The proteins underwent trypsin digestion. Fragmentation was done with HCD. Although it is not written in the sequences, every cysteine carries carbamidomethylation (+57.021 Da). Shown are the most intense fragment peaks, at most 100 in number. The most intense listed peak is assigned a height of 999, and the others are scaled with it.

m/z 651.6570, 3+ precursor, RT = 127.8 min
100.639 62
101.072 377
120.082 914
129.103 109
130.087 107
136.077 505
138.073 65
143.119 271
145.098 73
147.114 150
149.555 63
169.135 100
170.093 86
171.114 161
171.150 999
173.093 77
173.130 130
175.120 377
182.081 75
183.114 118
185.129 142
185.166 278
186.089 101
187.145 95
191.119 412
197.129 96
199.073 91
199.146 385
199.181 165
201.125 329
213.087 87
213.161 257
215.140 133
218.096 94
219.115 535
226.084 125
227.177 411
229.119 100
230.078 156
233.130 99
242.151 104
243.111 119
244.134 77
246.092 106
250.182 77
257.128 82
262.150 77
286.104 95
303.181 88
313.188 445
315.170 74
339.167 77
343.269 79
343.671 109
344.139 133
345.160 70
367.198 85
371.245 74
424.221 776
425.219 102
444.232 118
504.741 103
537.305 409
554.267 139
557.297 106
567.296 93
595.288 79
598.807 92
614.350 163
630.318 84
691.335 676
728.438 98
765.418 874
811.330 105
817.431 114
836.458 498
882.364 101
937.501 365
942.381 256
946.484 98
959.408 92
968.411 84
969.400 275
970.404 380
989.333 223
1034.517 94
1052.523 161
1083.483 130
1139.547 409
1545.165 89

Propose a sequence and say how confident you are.
VVNMNQQSDTADLLGGYK (99%)

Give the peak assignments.
147.11 = y1, 367.20 = y3, 424.22 = y4, 537.31 = y5, 765.42 = y7, 836.46 = y8, 937.50 = y9, 1052.52 = y10, 1139.55 = y11, 199.15 = b2, 313.19 = b3, 444.23 = b4, 129.10 = y1-H2O, 130.09 = y1-NH3, 1034.52 = y10-H2O, 171.15 = a2, 345.16 = int(VNM), 101.07 = imm(Q), 136.08 = imm(Y)

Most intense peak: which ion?
The peak at m/z 171.150 is a2: the first 2 residues (VV), charge 1+, minus CO.

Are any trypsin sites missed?
No.